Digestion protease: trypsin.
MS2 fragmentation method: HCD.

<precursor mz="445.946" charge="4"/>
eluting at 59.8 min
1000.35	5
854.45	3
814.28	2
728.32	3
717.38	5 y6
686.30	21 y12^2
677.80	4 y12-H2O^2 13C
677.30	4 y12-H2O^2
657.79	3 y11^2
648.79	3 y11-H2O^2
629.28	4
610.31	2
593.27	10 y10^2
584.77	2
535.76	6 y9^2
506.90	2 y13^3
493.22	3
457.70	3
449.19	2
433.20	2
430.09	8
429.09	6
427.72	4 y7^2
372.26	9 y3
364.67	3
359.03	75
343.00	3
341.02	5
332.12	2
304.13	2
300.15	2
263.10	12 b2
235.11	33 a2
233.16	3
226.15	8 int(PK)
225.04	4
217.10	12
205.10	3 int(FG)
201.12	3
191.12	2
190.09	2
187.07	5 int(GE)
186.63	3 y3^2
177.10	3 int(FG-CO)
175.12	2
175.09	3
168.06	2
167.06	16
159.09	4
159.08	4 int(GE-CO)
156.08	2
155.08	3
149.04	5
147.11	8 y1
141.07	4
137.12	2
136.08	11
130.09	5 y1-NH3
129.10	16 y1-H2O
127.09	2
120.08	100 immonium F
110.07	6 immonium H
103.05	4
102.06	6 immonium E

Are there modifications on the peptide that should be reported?
No.

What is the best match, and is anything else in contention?
FDFGEDSEHSEEPKK, probability 99%

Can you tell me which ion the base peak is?
The peak at m/z 120.08 comes from immonium F, that is, the immonium ion of phenylalanine.

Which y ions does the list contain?
y1, y3, y6, y7, y9, y10, y11, y12 and y13.

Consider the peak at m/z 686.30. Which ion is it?
The m/z 686.30 peak is y12^2, meaning the last 12 residues (GEDSEHSEEPKK), charge 2+.

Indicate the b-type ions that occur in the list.
b2.